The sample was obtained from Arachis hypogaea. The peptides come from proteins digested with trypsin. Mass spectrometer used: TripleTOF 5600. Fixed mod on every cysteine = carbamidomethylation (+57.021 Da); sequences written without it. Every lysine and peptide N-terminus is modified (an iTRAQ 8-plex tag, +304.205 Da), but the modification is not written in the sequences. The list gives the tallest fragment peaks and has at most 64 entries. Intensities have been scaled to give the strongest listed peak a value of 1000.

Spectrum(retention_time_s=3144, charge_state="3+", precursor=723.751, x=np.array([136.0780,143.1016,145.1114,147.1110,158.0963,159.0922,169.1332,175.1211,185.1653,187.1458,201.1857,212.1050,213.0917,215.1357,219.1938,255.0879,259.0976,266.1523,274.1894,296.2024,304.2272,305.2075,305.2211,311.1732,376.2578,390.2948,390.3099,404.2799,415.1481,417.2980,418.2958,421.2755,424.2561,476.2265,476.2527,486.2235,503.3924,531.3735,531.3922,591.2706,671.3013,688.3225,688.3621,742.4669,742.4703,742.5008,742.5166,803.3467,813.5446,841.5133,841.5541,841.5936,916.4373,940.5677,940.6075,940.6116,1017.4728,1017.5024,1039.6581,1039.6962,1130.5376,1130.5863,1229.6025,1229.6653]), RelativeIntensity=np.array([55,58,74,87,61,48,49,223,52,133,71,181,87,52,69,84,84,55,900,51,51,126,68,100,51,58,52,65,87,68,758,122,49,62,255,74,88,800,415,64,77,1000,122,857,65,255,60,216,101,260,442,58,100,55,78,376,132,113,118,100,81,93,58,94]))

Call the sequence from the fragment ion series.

In neutral form, the 3+ precursor at m/z 723.751 has a mass of 2168.231 Da.

y series, reading in from the C-terminus, initial value water plus a proton (19.018):
y1 175.1211: +156.1033 = R
y2 274.1894: +99.0683 = V
y4 476.2527: +202.0633 = a gap that may be A + M, or D + S (this step gives no order)
y5 591.2706: +115.0179 = D
y6 688.3225: +97.0519 = P
y7 803.3467: +115.0242 = D
y8 916.4373: +113.0906 = L/I
y9 1017.4728: +101.0355 = T
Taking the last y ion from MH+ leaves 1151.77 = an open gap

Take a proton (1.007) as the start and read the b series from the N-terminus:
b1 418.2958: +417.2885 = L/I with the terminal +304.21
b2 531.3735: +113.0777 = L/I
b4 742.4703: +211.0968 = a gap that may be N + P (this step gives no order)
b5 841.5541: +99.0838 = V
b6 940.6116: +99.0575 = V
b7 1039.6962: +99.0846 = V

Across the two ladders, b 1039.6962 to the complement of y 1017.4728: 113.08 = L/I

From these steps alone: LL[211.0968 Da]VVVLTLDPD[202.0633 Da]VR. Each L may be isoleucine.

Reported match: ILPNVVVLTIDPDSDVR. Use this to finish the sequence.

PN accounts for the 211.0968 gap (calc. 211.096).
SD accounts for the 202.0633 gap (calc. 202.059).
The peptide's calculated mass is 2168.236 Da.

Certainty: 0.99
Identified fragments: y1 (175.1211); y2 (274.1894); internal PNV (311.1732); a1 (390.2948); internal DPDS (415.1481); b1 (418.2958); internal LPNV (424.2561); y4 (476.2527); a2 (503.3924); b2 (531.3735); y5 (591.2706); y6-NH3 (671.3013); y6 (688.3225); b4 (742.4703); y7 (803.3467); a5 (813.5446); b5 (841.5541); y8 (916.4373); b6 (940.6116); y9 (1017.4728); b7 (1039.6962); y10 (1130.5863)